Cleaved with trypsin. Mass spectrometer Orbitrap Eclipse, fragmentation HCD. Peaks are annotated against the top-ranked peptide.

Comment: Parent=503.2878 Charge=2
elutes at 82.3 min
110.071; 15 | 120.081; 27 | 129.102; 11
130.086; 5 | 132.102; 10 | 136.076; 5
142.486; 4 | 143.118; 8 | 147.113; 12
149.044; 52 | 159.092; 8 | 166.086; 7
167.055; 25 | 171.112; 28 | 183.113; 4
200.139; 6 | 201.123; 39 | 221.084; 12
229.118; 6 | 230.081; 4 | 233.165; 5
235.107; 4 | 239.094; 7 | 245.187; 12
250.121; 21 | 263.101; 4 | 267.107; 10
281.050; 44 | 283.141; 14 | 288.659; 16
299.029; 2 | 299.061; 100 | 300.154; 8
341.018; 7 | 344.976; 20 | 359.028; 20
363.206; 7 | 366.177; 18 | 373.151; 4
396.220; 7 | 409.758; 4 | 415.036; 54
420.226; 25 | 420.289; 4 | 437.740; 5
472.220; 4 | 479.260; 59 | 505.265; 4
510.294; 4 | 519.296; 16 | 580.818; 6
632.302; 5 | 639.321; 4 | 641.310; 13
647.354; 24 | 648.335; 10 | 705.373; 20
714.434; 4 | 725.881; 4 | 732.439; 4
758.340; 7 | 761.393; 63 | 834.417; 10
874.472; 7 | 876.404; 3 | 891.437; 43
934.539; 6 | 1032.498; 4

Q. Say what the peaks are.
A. 110.071 is Imm-H; 132.102 is y1; 245.187 is y2; 267.107 is b2; 283.141 is int PAN; 288.659 is b5++; 366.177 is b3; 396.220 is int LPAN; 437.740 is b8++; 479.260 is b4; 510.294 is y5-NH3; 647.354 is b6; 761.393 is b7; 874.472 is b8

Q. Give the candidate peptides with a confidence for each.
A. HEVLPANLI
Probability correct: 99%

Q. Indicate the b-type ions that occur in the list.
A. b2, b3, b4, b5, b6, b7 and b8.